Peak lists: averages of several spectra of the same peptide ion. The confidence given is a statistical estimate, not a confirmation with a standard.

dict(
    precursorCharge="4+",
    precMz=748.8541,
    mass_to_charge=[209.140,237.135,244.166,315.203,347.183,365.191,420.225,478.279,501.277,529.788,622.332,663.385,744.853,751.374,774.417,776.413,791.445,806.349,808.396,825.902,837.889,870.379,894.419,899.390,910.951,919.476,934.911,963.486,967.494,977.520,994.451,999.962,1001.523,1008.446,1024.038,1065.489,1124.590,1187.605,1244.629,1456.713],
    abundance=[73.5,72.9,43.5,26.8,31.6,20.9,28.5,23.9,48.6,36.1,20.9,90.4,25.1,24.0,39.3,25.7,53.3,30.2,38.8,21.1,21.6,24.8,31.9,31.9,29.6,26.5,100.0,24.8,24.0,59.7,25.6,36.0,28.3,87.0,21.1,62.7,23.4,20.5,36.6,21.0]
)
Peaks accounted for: [(244.166, "y2 +PK"), (315.203, "y3 +A"), (663.385, "y6 +GYK"), (791.445, "y7 +Q"), (977.520, "y8 +W"), (1124.590, "y9 +F"), (999.962, "y16²⁺"), (237.135, "b2 +HV"), (365.191, "b3 +Q"), (478.279, "b4 +L"), (622.332, "b6 +SG"), (751.374, "b7 +E"), (808.396, "b8 +G"), (806.349, "b14²⁺"), (899.390, "b15²⁺ +W"), (934.911, "b16²⁺ +A"), (1008.446, "b17²⁺ +F"), (774.417, "y7-NH3"), (347.183, "b3-H2O"), (209.140, "a2"), (420.225, "internal GYKA")]
Candidate: HVQLSGEGWDADRC(cam)WAFWQGYKAPK, probability 99%
Mods: carbamidomethylation on C14
Share of listed intensity explained: 63%
Organism: Escherichia coli
Stretches of unproven order: H1-V2, S5-G6, D10-C14, G20-K22, P24-K25

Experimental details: Organism of origin: Escherichia coli. Fragment ions were generated by HCD.